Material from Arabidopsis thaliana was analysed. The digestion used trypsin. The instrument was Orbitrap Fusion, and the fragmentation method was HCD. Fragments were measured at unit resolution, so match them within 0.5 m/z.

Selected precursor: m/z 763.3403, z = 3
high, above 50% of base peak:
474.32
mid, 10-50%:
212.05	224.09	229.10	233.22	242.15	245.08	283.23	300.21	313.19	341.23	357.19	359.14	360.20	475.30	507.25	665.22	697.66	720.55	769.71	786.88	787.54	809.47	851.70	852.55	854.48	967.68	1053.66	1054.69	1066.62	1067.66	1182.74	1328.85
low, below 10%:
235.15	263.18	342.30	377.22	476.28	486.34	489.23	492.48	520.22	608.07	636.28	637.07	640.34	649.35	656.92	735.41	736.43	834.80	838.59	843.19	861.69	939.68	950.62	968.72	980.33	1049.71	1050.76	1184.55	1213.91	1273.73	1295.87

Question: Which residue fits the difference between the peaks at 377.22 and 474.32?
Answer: The step is 97.10; proline (P) has residue mass 97.05 and matches it.

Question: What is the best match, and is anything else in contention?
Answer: NNAGYPHNVVFDEDEIPSGVD (high)

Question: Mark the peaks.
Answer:
233.22: y2
377.22: y4
474.32: y5
229.10: b2
300.21: b3
357.19: b4
520.22: b5
967.68: b9
1066.62: b10
665.22: b12²⁺
786.88: b14²⁺
851.70: b15²⁺
283.23: b3-NH3
1049.71: b10-NH3
720.55: b13-H2O²⁺
939.68: a9
475.30: y5 iso1
968.72: b9 iso1
1067.66: b10 iso1

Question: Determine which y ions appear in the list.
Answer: y2, y4 and y5.

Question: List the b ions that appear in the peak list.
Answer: b2, b3, b4, b5, b9, b10, b12, b14 and b15.

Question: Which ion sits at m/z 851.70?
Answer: m/z 851.70 is labelled b15²⁺, which refers to the first 15 residues (NNAGYPHNVVFDEDE), charge 2+.